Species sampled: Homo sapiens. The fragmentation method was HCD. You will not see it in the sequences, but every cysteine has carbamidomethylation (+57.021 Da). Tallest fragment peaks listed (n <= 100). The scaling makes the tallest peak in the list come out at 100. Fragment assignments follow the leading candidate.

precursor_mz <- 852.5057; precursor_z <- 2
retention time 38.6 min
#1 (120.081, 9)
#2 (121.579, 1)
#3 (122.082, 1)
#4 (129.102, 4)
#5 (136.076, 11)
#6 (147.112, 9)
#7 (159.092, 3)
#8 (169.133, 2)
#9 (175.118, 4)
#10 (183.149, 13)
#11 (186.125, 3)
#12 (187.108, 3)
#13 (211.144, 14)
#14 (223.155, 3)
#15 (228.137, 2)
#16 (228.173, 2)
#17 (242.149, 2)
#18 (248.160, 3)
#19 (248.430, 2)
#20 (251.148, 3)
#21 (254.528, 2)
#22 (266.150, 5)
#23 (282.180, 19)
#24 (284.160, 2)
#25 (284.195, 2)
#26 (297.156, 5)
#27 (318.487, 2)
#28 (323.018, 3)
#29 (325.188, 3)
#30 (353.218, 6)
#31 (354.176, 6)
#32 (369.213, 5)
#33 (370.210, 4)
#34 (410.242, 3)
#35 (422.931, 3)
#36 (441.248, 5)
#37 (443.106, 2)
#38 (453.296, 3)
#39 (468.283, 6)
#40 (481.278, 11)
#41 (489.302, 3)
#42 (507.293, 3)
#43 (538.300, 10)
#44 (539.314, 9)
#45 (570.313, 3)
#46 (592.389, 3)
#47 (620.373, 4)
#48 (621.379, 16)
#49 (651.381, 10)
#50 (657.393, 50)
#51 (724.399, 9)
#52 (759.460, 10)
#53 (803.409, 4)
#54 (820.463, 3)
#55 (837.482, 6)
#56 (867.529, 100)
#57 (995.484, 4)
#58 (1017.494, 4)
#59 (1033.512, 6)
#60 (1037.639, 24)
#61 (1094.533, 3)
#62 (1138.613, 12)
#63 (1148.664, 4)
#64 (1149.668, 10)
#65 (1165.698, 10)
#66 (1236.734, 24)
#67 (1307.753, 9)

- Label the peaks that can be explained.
  y1-H2O (129.10) | y1 (147.11) | int(PL-CO) (183.15) | b2 (187.11) | int(PL) (211.14) | int(QL) (242.15) | y2 (248.16) | b3-H2O (266.15) | int(PLA) (282.18) | b3 (284.16) | int(PAQ) (297.16) | int(PLAA) (353.22) | int(SPLA) (369.21) | int(AQGI) (370.21) | int(LPAQ) (410.24) | b5 (468.28) | int(PLAAQ) (481.28) | y4 (489.30) | int(PLPAQ) (507.29) | int(PLAAQG) (538.30) | b6 (539.31) | int(PLPAQL) (620.37) | y6 (657.39) | b8 (724.40) | y15²⁺ (759.46) | b9-NH3 (820.46) | b9 (837.48) | y8 (867.53) | y10 (1037.64) | y11-NH3 (1148.66) | y11 (1165.70) | y12 (1236.73) | y13 (1307.75)

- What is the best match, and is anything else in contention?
  VSPLAAQGIPLPAQLTK
P(correct): 99%

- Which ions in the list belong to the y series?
  y1, y2, y4, y6, y8, y10, y11, y12, y13 and y15.